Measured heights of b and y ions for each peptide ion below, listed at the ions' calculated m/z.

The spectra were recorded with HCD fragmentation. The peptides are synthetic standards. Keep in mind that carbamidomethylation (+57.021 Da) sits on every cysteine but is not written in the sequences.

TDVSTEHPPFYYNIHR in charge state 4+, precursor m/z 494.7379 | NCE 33
156.593, 3% = y2²⁺ | 175.119, 29% = y1 | 213.135, 3% = y3²⁺ | 217.082, 75% = b2
312.178, 33% = y2 | 316.150, 7% = b3 | 351.688, 7% = y5²⁺ | 370.522, 2% = y8³⁺
402.873, 6% = y9³⁺ | 425.262, 23% = y3 | 433.219, 6% = y6²⁺ | 448.560, 2% = y10³⁺
506.754, 3% = y7²⁺ | 525.256, 4% = y12³⁺ | 539.305, 52% = y4 | 554.267, 18% = y13³⁺
555.280, 17% = y8²⁺ | 603.806, 100% = y9²⁺ | 672.336, 15% = y10²⁺ | 702.368, 45% = y5
770.332, 3% = b7 | 787.381, 11% = y12²⁺ | 830.897, 50% = y13²⁺ | 865.432, 19% = y6
1012.500, 6% = y7 | 1109.553, 16% = y8 | 1111.505, 5% = b10 | 1206.605, 43% = y9

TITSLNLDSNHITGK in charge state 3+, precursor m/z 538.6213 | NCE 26
147.113, 5% = y1 | 204.134, 5% = y2 | 215.139, 30% = b2 | 305.182, 8% = y3
316.187, 4% = b3 | 418.266, 4% = y4 | 549.781, 10% = y10²⁺ | 555.325, 3% = y5
606.323, 17% = y11²⁺ | 649.839, 20% = y12²⁺ | 669.368, 22% = y6 | 700.362, 100% = y13²⁺
756.400, 5% = y7 | 756.904, 3% = y14²⁺ | 871.427, 16% = y8 | 984.511, 5% = y9
1098.554, 6% = y10 | 1196.591, 4% = b11

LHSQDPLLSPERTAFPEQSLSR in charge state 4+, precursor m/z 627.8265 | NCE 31
175.119, 6% = y1 | 251.150, 22% = b2 | 262.151, 6% = y2 | 291.138, 5% = b5²⁺
295.666, 2% = y5²⁺ | 338.182, 4% = b3 | 339.664, 21% = b6²⁺ | 375.235, 6% = y3
396.206, 7% = b7²⁺ | 408.714, 39% = y7²⁺ | 452.748, 7% = b8²⁺ | 462.267, 26% = y4
466.241, 3% = b4 | 482.248, 3% = y8²⁺ | 496.264, 5% = b9²⁺ | 506.595, 5% = y13³⁺
535.606, 1% = y14³⁺ | 573.300, 6% = y15³⁺ | 581.268, 47% = b5 | 590.326, 35% = y5
597.313, 1% = b16³⁺ | 609.312, 1% = b11²⁺ | 646.341, 4% = y11²⁺ | 678.321, 30% = b6
687.362, 1% = b12²⁺ | 710.863, 3% = y12²⁺ | 719.368, 13% = y6 | 737.886, 2% = b13²⁺
753.385, 1% = y20³⁺ | 759.389, 95% = y13²⁺ | 773.405, 17% = b14²⁺ | 791.405, 52% = b7
802.905, 100% = y14²⁺ | 816.421, 22% = y7 | 846.939, 19% = b15²⁺ | 859.447, 68% = y15²⁺
904.489, 7% = b8 | 915.989, 2% = y16²⁺ | 959.987, 3% = b17²⁺ | 963.489, 2% = y8
964.515, 2% = y17²⁺ | 991.521, 2% = b9 | 1135.574, 2% = y10

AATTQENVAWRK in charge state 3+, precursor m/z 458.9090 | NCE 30
143.081, 54% = b2 | 147.113, 23% = y1 | 244.129, 9% = b3 | 280.669, 8% = y4²⁺
303.214, 11% = y2 | 330.203, 8% = y5²⁺ | 451.746, 17% = y7²⁺ | 489.293, 41% = y3
515.775, 42% = y8²⁺ | 560.330, 87% = y4 | 566.299, 73% = y9²⁺ | 602.278, 20% = b6
616.823, 100% = y10²⁺ | 652.341, 23% = y11²⁺ | 659.399, 19% = y5 | 773.442, 26% = y6
902.484, 24% = y7 | 1030.543, 16% = y8

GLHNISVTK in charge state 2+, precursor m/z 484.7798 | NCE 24
147.113, 13% = y1 | 171.113, 5% = b2 | 248.160, 14% = y2 | 308.172, 17% = b3
399.727, 100% = y7²⁺ | 422.215, 6% = b4 | 434.261, 6% = y4 | 456.269, 3% = y8²⁺
535.299, 7% = b5 | 547.345, 6% = y5 | 622.331, 4% = b6 | 661.388, 25% = y6
721.399, 4% = b7 | 798.447, 12% = y7 | 822.447, 6% = b8

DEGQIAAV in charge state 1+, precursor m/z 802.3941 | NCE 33
118.086, 1% = y1 | 189.123, 8% = y2 | 245.077, 100% = b2 | 260.160, 2% = y3
302.098, 26% = b3 | 373.245, 3% = y4 | 430.157, 76% = b4 | 543.241, 19% = b5
614.278, 7% = b6 | 685.315, 3% = b7

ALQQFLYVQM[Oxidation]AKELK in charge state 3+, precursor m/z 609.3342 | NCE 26
147.113, 6% = y1 | 185.128, 35% = b2 | 260.197, 14% = y2 | 313.187, 17% = b3
389.239, 3% = y3 | 432.236, 5% = y7²⁺ | 441.246, 7% = b4 | 481.771, 16% = y8²⁺
517.334, 1% = y4 | 563.302, 41% = y9²⁺ | 588.314, 6% = b5 | 619.844, 39% = y10²⁺
693.378, 64% = y11²⁺ | 701.398, 1% = b6 | 735.407, 5% = y6 | 757.408, 82% = y12²⁺
821.437, 100% = y13²⁺ | 863.466, 8% = y7 | 864.461, 5% = b7 | 877.979, 4% = y14²⁺
962.534, 9% = y8 | 963.530, 3% = b8 | 1125.597, 8% = y9 | 1238.681, 4% = y10
1385.750, 3% = y11

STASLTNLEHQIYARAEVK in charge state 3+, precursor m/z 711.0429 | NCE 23
147.113, 5% = y1 | 189.087, 32% = b2 | 246.181, 33% = y2 | 260.124, 6% = b3
347.156, 13% = b4 | 460.240, 7% = b5 | 539.306, 2% = y9²⁺ | 561.288, 1% = b6
607.836, 6% = y10²⁺ | 672.357, 11% = y11²⁺ | 728.899, 7% = y12²⁺ | 785.920, 30% = y13²⁺
836.444, 98% = y14²⁺ | 892.986, 36% = y15²⁺ | 936.502, 69% = y16²⁺ | 943.474, 46% = b17²⁺
949.547, 2% = y8 | 972.021, 100% = y17²⁺ | 993.008, 9% = b18²⁺

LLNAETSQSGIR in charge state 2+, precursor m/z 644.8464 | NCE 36
175.119, 25% = y1 | 227.175, 34% = b2 | 288.203, 2% = y2 | 341.218, 20% = b3
345.224, 8% = y3 | 412.255, 3% = b4 | 432.257, 15% = y4 | 560.315, 12% = y5
642.346, 2% = b6 | 647.347, 38% = y6 | 748.395, 88% = y7 | 877.437, 75% = y8
948.474, 60% = y9 | 1062.517, 100% = y10 | 1175.601, 7% = y11

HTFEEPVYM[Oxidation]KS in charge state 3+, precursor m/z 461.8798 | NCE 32
106.050, 39% = y1 | 234.145, 46% = y2 | 239.114, 41% = b2 | 370.686, 23% = y6²⁺
381.180, 19% = y3 | 386.182, 29% = b3 | 515.225, 58% = b4 | 544.244, 46% = y4
643.312, 22% = y5 | 644.267, 100% = b5 | 740.365, 28% = y6

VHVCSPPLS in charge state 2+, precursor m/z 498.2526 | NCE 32
106.050, 18% = y1 | 110.071, 52% = Imm-H | 219.134, 4% = y2 | 237.135, 29% = b2
292.136, 12% = b5²⁺ | 316.187, 19% = y3 | 336.203, 22% = b3 | 340.663, 59% = b6²⁺
389.189, 10% = b7²⁺ | 413.239, 45% = y4 | 496.234, 8% = b4 | 500.271, 9% = y5
583.266, 100% = b5 | 680.318, 30% = b6 | 890.455, 8% = b8

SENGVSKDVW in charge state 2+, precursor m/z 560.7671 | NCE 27
205.097, 100% = y1 | 217.082, 87% = b2 | 304.166, 5% = y2 | 331.125, 8% = b3
388.146, 11% = b4 | 409.188, 6% = b8²⁺ | 452.730, 30% = y8²⁺ | 458.722, 2% = b9²⁺
487.215, 6% = b5 | 517.251, 2% = y9²⁺ | 547.287, 10% = y4 | 574.247, 3% = b6
634.320, 64% = y5 | 702.342, 3% = b7 | 733.388, 15% = y6 | 790.409, 33% = y7
817.369, 31% = b8 | 904.452, 68% = y8 | 916.437, 86% = b9

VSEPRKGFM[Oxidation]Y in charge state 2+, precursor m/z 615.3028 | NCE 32
182.081, 60% = y1 | 187.108, 35% = b2 | 329.117, 24% = y2 | 457.731, 100% = y7²⁺
522.253, 20% = y8²⁺ | 524.766, 21% = b9²⁺ | 565.769, 90% = y9²⁺ | 817.403, 18% = y6
901.489, 22% = b8 | 914.455, 90% = y7 | 1043.498, 33% = y8 | 1130.530, 57% = y9